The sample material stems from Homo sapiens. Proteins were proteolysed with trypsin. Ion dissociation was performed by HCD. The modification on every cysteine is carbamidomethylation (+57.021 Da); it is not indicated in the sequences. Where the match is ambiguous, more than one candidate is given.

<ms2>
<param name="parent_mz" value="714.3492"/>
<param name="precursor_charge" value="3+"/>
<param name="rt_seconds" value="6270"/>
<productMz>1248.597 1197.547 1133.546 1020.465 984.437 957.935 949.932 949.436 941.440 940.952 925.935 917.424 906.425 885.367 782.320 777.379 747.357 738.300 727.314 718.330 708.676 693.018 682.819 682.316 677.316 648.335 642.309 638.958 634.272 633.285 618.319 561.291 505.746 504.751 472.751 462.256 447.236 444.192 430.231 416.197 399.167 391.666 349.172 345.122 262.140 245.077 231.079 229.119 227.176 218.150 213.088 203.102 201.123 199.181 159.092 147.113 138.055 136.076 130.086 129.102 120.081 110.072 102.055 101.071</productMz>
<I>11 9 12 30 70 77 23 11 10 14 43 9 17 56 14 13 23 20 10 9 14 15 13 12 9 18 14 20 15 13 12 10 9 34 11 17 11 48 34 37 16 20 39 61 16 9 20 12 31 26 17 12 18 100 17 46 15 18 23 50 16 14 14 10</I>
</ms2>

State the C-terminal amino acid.
That is lysine (K).

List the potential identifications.
ILPRM(+15.99)HEDINEEWISDK (confidence 99%)

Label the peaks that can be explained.
imm. E: 102.055
imm. H: 110.072
y1-H2O: 129.102
y1-NH3: 130.086
y1: 147.113
imm. W: 159.092
a2: 199.181
internal IS: 201.123
b2: 227.176
internal DI: 229.119
internal ED: 245.077
y2: 262.140
y3: 349.172
b7++: 447.236
y4: 462.256
b8++: 504.751
b9++: 561.291
b10++: 618.319
y15+++: 638.958
y5: 648.335
precursor-CH4SO+++: 693.018
precursor-NH3+++: 708.676
b12++: 747.357
y6: 777.379
y7: 906.425
y15-CH4SO++: 925.935
y15++: 957.935
y8: 1020.465
y9: 1133.546